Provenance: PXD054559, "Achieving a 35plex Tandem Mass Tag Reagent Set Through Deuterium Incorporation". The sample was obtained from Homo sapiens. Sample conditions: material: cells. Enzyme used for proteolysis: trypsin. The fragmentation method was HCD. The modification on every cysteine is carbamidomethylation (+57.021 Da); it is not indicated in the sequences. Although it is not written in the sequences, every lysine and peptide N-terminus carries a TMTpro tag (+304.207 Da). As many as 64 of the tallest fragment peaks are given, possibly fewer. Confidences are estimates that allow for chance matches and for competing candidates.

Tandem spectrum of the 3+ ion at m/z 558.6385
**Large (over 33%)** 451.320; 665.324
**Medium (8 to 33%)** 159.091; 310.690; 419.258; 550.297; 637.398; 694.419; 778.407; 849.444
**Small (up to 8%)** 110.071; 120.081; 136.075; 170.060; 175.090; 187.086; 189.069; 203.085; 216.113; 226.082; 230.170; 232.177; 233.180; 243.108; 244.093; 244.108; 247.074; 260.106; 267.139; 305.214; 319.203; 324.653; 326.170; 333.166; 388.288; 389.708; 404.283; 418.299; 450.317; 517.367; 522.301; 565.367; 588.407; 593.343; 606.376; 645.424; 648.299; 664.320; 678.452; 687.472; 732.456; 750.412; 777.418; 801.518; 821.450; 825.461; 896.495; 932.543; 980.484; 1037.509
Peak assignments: 451.32 is y1 +K; 637.40 is y2 +W; 319.20 is y2++; 694.42 is y3 +G; 825.46 is y4 +M; 896.50 is y5 +A; 419.26 is b1 +N; 550.30 is b2 +M; 665.32 is b3 +D; 778.41 is b4 +I; 849.44 is b5 +A; 980.48 is b6 +M; 1037.51 is b7 +G; 310.69 is y2-NH3++; 648.30 is b3-NH3; 522.30 is a2; 750.41 is a4; 821.45 is a5; 175.09 is int AM-CO; 189.07 is int MG; 203.09 is int AM; 216.11 is int GW-CO; 244.11 is int GW; 247.07 is int MD; 260.11 is int AMG; 159.09 is imm. W; 305.21 is intact tag
Putative peptide: NMDIAMGWK
Chance of being right: 99%
PTMs: only the fixed ones
Formula: C62[13C]14H122N14[15N]4O19S2
Backbone bonds with an ion: 8 of 8
Source protein: tRNA methyltransferase 10 homolog C (TRMT10C, Q7L0Y3)
Position in protein: 186-194
Neutral mass: 1672.894 Da
Residues the ladder does not order: none